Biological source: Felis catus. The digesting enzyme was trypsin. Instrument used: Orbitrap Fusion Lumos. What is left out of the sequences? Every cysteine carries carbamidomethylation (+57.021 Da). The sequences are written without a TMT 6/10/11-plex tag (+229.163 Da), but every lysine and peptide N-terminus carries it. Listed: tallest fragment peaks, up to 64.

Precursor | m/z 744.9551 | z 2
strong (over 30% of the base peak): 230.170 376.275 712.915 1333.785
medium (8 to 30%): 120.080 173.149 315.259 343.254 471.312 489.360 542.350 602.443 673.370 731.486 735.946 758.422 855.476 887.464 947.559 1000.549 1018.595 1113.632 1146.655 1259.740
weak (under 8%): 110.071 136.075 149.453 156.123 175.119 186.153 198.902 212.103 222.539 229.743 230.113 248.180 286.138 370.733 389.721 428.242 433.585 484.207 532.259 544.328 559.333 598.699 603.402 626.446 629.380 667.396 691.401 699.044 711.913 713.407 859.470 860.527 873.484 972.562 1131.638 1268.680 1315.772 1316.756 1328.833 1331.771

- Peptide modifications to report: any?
  None.

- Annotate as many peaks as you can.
  y_1 +K = 376.275, y_2 +L = 489.360, y_3 +L = 602.443, y_4 +E = 731.486, y_5 +E = 860.527, y_6 +S = 947.559, y_7 +A = 1018.595, y_8 +Q = 1146.655, b_1 +L = 343.254, b_2 +Q = 471.312, b_3 +A = 542.350, b_4 +S = 629.380, b_5 +E = 758.422, b_6 +E = 887.464, b_7 +L = 1000.549, b_8 +L = 1113.632, a_1 = 315.259, a_6 = 859.470, a_7 = 972.562, precursor-H2O++ = 735.946, intact tag = 230.170

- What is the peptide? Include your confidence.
  LQASEELLK
Confidence in the match: 0.99

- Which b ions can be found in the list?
  b1, b2, b3, b4, b5, b6, b7 and b8.

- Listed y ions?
  y1, y2, y3, y4, y5, y6, y7 and y8.

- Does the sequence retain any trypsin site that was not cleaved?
  None.